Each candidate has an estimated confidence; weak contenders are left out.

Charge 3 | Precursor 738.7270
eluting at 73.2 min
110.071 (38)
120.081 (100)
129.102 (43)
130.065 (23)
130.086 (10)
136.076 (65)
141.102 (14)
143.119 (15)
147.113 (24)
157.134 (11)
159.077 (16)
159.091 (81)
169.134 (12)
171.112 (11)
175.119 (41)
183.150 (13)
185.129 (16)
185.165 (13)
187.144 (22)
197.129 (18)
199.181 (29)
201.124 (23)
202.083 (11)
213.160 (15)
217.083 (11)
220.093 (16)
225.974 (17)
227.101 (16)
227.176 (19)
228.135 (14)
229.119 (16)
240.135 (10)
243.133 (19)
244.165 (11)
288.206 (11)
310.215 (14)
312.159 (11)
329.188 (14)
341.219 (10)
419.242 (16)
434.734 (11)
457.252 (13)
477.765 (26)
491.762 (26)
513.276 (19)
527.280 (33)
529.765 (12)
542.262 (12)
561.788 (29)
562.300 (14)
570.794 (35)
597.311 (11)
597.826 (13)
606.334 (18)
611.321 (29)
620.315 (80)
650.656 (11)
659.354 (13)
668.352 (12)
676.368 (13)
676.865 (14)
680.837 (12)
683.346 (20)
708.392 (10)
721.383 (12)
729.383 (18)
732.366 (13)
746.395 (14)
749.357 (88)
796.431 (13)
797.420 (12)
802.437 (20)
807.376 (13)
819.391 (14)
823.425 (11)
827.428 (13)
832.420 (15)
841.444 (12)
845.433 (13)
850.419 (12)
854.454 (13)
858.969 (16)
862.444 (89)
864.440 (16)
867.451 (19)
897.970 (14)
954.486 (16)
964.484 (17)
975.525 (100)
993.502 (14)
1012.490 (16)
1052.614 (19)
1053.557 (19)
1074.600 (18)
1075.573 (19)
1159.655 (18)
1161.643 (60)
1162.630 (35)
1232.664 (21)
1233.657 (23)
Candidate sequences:
* (+57.02)-RKDPELWASVLLESNPFR - long shot, 30%
* RK(+57.02)DPELWASVLLESNPFR - long shot, 20%
* RKD(+57.02)PELWASVLLESNPFR - long shot, 15%
* another sequence or form - long shot, 35%
Precursor neutral mass: 2213.159 Da
Labelled peaks for the leading candidate:
| m/z | ion |
|---|---|
| 120.08 | immonium F |
| 159.08 | int AS |
| 159.09 | immonium W |
| 175.12 | y1 |
| 185.17 | int VL-CO |
| 199.18 | int LL-CO |
| 202.08 | int SN |
| 213.16 | int VL |
| 217.08 | int ES |
| 227.10 | int PE |
| 227.18 | int LL |
| 243.13 | int EL |
| 419.24 | y3 |
| 457.25 | b3 |
| 491.76 | b7^2 |
| 527.28 | b8^2 |
| 561.79 | b9-H2O^2 |
| 570.79 | b9^2 |
| 611.32 | b10-H2O^2 |
| 620.32 | y5 |
| 668.35 | b11-NH3^2 |
| 676.87 | b11^2 |
| 683.35 | b5 |
| 749.36 | y6 |
| 796.43 | b6 |
| 841.44 | b14^2 |
| 862.44 | y7 |
| 975.53 | y8 |
| 1053.56 | b8 |
| 1074.60 | y9 |
| 1161.64 | y10 |
| 1232.66 | y11 |
| 1233.66 | y11 iso1 |

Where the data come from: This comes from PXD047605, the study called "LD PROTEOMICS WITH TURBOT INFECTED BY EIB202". Source organism: Scophthalmus maximus. Conditions of this sample: material: liver lipid droplets; time: 48 hours post-injection; treatment: PBS injection (control). The sample was digested using trypsin. These are HCD spectra acquired on Q Exactive HF.